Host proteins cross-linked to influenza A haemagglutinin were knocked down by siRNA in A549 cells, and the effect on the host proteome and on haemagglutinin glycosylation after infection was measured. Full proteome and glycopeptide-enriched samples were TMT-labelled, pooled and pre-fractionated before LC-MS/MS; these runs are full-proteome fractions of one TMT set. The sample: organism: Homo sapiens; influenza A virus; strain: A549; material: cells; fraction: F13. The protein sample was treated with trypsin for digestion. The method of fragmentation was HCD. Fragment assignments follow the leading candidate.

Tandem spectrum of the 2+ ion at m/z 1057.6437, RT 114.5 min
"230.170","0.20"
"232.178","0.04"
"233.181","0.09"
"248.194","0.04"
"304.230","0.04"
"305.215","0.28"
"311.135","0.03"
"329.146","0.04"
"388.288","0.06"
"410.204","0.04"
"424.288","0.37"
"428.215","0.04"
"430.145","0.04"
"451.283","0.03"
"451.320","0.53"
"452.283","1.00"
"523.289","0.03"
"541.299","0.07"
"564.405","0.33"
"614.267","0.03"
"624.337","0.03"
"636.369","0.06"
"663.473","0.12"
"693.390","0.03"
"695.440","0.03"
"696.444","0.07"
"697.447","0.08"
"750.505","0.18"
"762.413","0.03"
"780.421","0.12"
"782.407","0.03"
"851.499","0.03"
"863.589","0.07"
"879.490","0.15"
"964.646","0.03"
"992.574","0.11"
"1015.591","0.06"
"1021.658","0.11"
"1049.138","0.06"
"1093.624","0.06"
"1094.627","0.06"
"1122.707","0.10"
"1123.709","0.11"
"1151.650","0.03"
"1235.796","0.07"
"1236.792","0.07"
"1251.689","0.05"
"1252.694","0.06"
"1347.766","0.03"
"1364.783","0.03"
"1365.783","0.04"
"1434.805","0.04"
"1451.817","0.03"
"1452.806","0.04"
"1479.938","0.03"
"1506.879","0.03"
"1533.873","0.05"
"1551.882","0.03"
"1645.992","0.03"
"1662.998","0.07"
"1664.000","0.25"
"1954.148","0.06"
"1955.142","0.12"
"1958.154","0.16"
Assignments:
ion	m/z
y(1) +K[TMTpro]	451.320
y(2) +L	564.405
y(3) +V	663.473
y(4) +S	750.505
y(5) +L	863.589
y(7) +GT	1021.658
y(8) +T	1122.707
y(9) +L	1235.796
y(14)	1662.998
b(1) +[TMTpro]-F	452.283
b(3) +PS	636.369
b(4) +G	693.390
b(5) +S	780.421
b(6) +V	879.490
b(7) +L	992.574
b(8) +T	1093.624
b(10) +GT	1251.689
b(11) +L	1364.783
b(12) +S	1451.817
b(5)-H2O	762.413
a(1)	424.288
a(6)	851.499
internal PSGS	329.146
internal PSGSV	428.215
internal PSGSVL	541.299
tag ion	305.215
b(8) M+1	1094.627
y(8) M+1	1123.709
y(9) M+1	1236.792
b(10) M+1	1252.694
b(11) M+1	1365.783
Match: [TMTpro]-FPSGSVLTGTLSVLK[TMTpro]
Match confidence: 0.99
Modified residues: a TMTpro tag on the N-terminus and a TMTpro tag on K15 | Elemental formula: C85[13C]14H166N18[15N]4O27 | Calculated mass: 2113.2644 Da | From protein: Tubulin-specific chaperone E (TBCE, Q15813) | Taxon: Homo sapiens